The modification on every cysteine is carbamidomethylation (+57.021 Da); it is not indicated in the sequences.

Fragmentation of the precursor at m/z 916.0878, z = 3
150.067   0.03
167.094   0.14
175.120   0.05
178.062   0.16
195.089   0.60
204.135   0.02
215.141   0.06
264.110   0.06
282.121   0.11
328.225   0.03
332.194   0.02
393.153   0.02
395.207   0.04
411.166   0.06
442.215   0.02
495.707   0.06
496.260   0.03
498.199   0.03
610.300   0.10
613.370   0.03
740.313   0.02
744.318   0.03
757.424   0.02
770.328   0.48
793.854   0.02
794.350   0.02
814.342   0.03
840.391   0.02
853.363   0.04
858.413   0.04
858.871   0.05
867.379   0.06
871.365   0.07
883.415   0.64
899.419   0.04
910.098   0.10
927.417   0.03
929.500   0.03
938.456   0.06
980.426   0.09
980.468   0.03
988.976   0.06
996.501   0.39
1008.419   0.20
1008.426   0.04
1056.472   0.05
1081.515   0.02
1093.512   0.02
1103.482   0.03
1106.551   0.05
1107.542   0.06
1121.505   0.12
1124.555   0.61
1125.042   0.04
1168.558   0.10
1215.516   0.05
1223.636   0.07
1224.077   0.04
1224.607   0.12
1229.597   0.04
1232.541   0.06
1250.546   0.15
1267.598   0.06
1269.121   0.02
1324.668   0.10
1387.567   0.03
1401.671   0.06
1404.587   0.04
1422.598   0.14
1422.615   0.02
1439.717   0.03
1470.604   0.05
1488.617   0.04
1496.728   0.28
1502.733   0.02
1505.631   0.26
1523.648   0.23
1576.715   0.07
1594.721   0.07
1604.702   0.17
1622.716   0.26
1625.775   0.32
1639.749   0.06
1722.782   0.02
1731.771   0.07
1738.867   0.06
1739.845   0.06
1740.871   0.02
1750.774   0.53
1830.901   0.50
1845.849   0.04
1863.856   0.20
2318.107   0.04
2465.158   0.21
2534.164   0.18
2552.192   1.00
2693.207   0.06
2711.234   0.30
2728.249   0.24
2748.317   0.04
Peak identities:
y1 +R: 175.120
y3 +GY: 395.207
y4 +T: 496.260
y5 +N: 610.300
y6 +C: 770.328
y7 +I: 883.415
y7++: 442.215
y8 +I: 996.501
y9 +Q: 1124.555
y10 +V: 1223.636
y11 +T: 1324.668
y12 +D: 1439.717
y13 +G: 1496.728
y14 +E: 1625.775
y15 +L: 1738.867
y16++ +H: 938.456
y19++ +GQT: 1081.515
y20++ +S: 1125.042
y21++ +S: 1168.558
y22 +E: 2465.158
y23 +S: 2552.192
b2 +GH: 195.089
b3 +S: 282.121
b4 +E: 411.166
b5 +S: 498.199
b9: 871.365
b10 +H: 1008.419
b11 +L: 1121.505
b12 +E: 1250.546
b14 +GD: 1422.598
b15 +T: 1523.648
b16 +V: 1622.716
b17 +Q: 1750.774
b18 +I: 1863.856
b19++ +I: 988.976
y9-H2O: 1106.551
y9-NH3: 1107.542
y21-H2O: 2318.107
y22-H2O++: 1224.077
y23-H2O: 2534.164
y23-H2O++: 1267.598
b3-H2O: 264.110
b4-H2O: 393.153
b10-H2O++: 495.707
b11-H2O: 1103.482
b12-H2O: 1232.541
b14-H2O: 1404.587
b15-H2O: 1505.631
b16-H2O: 1604.702
b17-NH3++: 867.379
b18-H2O: 1845.849
b19-NH3++: 980.468
a2: 167.094
a10: 980.426
a11: 1093.512
a16: 1594.721
a17: 1722.782
prec-H2O+++: 910.098
Leading candidate: GHSESSGQTHLEGDTVQIICNTGYR [99%]
Monoisotopic mass: 2745.2413 Da
Precursor mass error: +0.1 ppm
Bonds covered: 20 of 24
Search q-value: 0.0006
Specificity: one end was not made by the enzyme

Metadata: This one is from Homo sapiens. Experimental condition: material: laser-microdissected glomeruli (FFPE kidney biopsy); clinical group: C3 glomerulonephritis. Protease used: trypsin.